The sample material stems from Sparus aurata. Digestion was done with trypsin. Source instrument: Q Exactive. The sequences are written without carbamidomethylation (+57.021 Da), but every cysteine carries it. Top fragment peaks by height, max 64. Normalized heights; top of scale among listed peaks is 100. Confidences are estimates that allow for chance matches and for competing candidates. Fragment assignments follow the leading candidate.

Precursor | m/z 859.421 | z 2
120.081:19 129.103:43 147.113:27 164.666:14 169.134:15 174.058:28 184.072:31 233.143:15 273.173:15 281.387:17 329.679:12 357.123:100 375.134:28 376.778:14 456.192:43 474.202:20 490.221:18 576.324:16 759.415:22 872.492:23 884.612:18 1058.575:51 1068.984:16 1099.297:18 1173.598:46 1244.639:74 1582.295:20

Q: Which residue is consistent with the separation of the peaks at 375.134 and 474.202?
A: With a residue mass of 99.068, valine (V) matches the gap of 99.068.

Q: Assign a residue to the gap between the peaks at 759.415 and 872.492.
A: Taking the difference yields 113.077, in agreement with leucine or isoleucine (L/I), residue mass 113.084.

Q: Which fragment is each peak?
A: y1-18 129.103 | y1 147.113 | b1 174.058 | b3-18 357.123 | b3 375.134 | b4-18 456.192 | b4 474.202 | y6 759.415 | y7 872.492 | y8 1058.575 | y9 1173.598 | y10 1244.639

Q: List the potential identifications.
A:
- [+42.0106]-MNSVADWLVQNRDK (very strong, 99%)

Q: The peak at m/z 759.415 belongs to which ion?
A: It is y6 at m/z 759.415: the last 6 residues (VQNRDK), charge 1+.

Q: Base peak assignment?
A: m/z 357.123 is b3-18: the first 3 residues (MNS), charge 1+ after loss of water.

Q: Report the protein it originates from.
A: Rapunzel 5 (rpz5, A0A671W2N1), residues 1 to 14.